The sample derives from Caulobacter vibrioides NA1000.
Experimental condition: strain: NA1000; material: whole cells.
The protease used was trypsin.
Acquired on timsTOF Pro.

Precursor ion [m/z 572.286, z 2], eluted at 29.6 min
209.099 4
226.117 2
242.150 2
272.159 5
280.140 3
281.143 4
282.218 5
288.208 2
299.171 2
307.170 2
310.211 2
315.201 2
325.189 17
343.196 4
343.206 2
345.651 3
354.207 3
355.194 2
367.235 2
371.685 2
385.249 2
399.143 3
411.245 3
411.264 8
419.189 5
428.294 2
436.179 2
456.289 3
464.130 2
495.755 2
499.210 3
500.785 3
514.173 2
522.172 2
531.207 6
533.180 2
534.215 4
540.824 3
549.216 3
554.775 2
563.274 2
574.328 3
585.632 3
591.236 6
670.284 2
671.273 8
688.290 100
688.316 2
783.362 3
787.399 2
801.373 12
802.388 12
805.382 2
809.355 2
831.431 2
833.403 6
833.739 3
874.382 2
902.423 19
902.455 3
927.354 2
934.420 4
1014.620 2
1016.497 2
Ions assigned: 688.290 y6, 902.423 y8, 325.189 b4-18, 801.373 y7, 591.236 y5, 272.159 internal GLT, 419.189 y3, 343.196 b4, 534.215 y4, 783.362 y7-18, 242.150 b3, 315.201 a4, 670.284 y6-18
Plausible peptides: {"AGLTLPGDEDR": "99%"}
Mods: none
Calculated monoisotopic mass: 1142.5568 Da
Cleavages seen: 6 of 10
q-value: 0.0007
From protein: 2-oxoglutarate dehydrogenase E1 component (sucA, A0A0H3C4B5)
Residues: 575-585
Precursor neutral mass: 1142.557 Da
Peptide ends: one end was not made by the enzyme